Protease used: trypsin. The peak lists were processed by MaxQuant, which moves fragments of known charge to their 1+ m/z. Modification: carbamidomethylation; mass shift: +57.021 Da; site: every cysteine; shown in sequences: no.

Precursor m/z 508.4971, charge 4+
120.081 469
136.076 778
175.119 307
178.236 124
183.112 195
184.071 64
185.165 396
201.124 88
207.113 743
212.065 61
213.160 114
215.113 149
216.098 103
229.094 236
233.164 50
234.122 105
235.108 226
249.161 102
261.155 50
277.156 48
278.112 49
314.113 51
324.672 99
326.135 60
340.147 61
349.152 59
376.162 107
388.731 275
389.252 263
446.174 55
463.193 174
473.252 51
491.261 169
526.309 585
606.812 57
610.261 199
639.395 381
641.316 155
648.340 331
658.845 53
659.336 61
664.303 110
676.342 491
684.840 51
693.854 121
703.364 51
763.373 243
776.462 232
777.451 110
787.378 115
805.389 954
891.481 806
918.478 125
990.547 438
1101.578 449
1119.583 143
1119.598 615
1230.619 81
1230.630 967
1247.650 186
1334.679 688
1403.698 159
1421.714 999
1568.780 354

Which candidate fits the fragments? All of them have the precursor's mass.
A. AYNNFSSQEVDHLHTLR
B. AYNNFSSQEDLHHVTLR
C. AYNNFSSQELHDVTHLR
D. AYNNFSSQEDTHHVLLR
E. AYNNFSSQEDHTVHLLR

Option A: AYNNFSSQEVDHLHTLR.

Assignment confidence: 99%
Annotation:
| m/z | ion |
|---|---|
| 175.119 | y1+ +R |
| 389.252 | y3+ +TL |
| 526.309 | y4+ +H |
| 639.395 | y5+ +L |
| 776.462 | y6+ +H |
| 388.731 | y6++ |
| 891.481 | y7+ +D |
| 990.547 | y8+ +V |
| 1119.598 | y9+ +E |
| 1247.650 | y10+ +Q |
| 1334.679 | y11+ +S |
| 1421.714 | y12+ +S |
| 1568.780 | y13+ +F |
| 235.108 | b2+ +AY |
| 349.152 | b3+ +N |
| 463.193 | b4+ +N |
| 610.261 | b5+ +F |
| 1101.578 | y9-H2O+ |
| 1230.619 | y10-NH3+ |
| 658.845 | y11-H2O++ |
| 659.336 | y11-NH3++ |
| 1403.698 | y12-H2O+ |
| 207.113 | a2+ |
| 216.098 | internal SQ |
| 229.094 | internal NN |
| 278.112 | internal YN |
| 376.162 | internal NNF |
| 120.081 | F immonium |
| 136.076 | Y immonium |